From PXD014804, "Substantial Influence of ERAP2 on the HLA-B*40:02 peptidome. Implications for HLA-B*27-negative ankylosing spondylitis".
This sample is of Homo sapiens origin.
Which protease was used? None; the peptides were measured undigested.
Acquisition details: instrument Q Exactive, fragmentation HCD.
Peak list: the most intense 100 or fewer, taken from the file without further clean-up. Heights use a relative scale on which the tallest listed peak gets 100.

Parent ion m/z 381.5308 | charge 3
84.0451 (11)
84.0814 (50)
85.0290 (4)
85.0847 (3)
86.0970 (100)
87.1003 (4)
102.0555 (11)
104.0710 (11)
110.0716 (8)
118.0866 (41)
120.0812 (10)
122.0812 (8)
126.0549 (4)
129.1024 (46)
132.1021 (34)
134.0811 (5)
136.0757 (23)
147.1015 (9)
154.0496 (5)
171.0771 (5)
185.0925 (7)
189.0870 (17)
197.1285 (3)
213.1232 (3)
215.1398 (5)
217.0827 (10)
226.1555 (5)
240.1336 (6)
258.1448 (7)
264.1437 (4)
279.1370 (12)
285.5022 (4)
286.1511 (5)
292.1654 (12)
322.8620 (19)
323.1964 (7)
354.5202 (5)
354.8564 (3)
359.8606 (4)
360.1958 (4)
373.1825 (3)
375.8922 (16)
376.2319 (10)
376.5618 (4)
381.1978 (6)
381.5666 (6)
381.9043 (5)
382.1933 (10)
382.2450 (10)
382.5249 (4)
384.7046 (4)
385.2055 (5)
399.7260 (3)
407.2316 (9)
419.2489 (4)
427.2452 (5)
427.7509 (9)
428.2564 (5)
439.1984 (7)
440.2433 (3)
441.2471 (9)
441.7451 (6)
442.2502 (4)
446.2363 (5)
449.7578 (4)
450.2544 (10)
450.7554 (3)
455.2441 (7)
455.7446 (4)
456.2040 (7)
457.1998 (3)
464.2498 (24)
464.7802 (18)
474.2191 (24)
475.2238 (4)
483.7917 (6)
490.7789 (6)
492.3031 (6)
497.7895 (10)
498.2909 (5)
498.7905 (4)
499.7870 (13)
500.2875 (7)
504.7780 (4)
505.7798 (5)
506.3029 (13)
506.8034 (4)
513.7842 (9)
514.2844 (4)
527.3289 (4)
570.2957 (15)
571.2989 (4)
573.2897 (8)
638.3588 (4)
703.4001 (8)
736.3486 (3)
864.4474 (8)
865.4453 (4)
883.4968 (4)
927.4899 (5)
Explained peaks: 132.10 is y1 +L, 279.14 is y2 +M(ox), 407.23 is y3 +K, 570.30 is y4 +Y, 258.14 is b2 +KE, 474.22 is b4 +SE, 573.29 is b5 +V, 736.35 is b6 +Y, 864.45 is b7 +K, 215.14 is y2-CH4SO, 240.13 is b2-H2O, 456.20 is b4-H2O, 360.20 is precursor-CH4SO+++, 439.20 is int. YKM(ox), 84.05 is E-H2O immonium, 84.08 is K-NH3 immonium, 86.10 is L/I immonium, 102.06 is E immonium, 136.08 is Y immonium, 85.08 is K-NH3 immonium isotope, 87.10 is L/I immonium isotope, 475.22 is b4 isotope, 571.30 is y4 isotope, 865.45 is b7 isotope
Leading candidate: KESEVYKM(ox)L
Match confidence: 0.99
Close rivals: none
PTMs: oxidation on M8
Chemical formula: C50H83N11O17S
Calculated monoisotopic mass: 1141.5689 Da
Matched intensity: 38%
Backbone bonds with an ion: 6 of 8
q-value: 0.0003
Protein: PDZ and LIM domain protein 1 (PDLIM1, O00151)
Location: 192-200
Taxon: Homo sapiens
Precursor neutral mass: 1141.571 Da
Order not fixed by the main ion series: K1-E2, S3-E4